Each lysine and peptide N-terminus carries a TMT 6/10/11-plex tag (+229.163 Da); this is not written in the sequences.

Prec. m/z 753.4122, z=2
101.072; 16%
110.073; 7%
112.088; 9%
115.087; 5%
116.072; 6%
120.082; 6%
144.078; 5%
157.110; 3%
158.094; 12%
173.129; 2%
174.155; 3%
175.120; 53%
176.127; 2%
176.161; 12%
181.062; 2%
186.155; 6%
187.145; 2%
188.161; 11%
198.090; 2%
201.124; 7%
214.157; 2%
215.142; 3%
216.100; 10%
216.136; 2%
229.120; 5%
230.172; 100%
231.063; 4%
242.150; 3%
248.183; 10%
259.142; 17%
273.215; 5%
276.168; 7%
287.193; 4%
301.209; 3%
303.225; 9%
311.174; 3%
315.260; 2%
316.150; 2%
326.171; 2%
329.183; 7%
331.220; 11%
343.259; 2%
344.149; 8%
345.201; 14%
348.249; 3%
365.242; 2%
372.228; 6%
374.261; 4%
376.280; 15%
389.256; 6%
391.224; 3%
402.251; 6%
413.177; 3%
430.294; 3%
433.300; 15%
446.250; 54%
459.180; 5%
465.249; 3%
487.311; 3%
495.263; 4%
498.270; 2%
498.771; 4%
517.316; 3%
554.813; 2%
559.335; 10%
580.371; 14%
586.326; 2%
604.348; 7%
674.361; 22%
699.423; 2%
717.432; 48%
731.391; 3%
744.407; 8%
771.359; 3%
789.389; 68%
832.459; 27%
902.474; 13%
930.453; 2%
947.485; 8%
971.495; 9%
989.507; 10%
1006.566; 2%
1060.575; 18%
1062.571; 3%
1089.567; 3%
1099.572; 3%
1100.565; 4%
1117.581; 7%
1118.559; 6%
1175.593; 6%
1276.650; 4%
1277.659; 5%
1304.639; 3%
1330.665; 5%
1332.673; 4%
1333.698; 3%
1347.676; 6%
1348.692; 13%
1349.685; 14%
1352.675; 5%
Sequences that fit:
1. TDIDDLSQLTR (0.99)
PTMs: only the fixed ones | Chemical formula: C60[13C]4H109N16[15N]O24 | Monoisotopic mass: 1504.7936 Da | Precursor error: +10.8 ppm | Intensity explained: 69% | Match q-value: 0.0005 | Neutral mass: 1504.810 Da
Interpreted peaks: 101.072 [Q immonium], 112.088 [R-NH3 immonium], 157.110 [y1-H2O], 158.094 [y1-NH3], 173.129 [internal-LS-CO], 175.120 [y1], 187.145 [internal-LT-CO], 198.090 [internal-SQ-H2O], 201.124 [internal-LS], 214.157 [internal-QL-CO], 215.142 [internal-LT], 216.100 [internal-SQ], 229.120 [internal-DI], 230.172 [intact tag], 231.063 [internal-DD], 242.150 [internal-QL], 259.142 [y2-NH3], 276.168 [y2], 303.225 [a1], 311.174 [internal-LSQ-H2O], 316.150 [internal-DLS], 329.183 [internal-LSQ], 331.220 [b1], 344.149 [internal-DID], 372.228 [y3-NH3], 389.256 [y3], 446.250 [b2], 517.316 [y4], 559.335 [b3], 604.348 [y5], 674.361 [b4], 699.423 [y6-H2O], 717.432 [y6], 744.407 [p-H2O++], 789.389 [b5], 832.459 [y7], 902.474 [b6], 930.453 [y8-NH3], 947.485 [y8], 971.495 [b7-H2O], 989.507 [b7], 1060.575 [y9], 1089.567 [a8], 1117.581 [b8], 1175.593 [y10]

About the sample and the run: Cleavage enzyme: trypsin. Method used for fragmentation: HCD.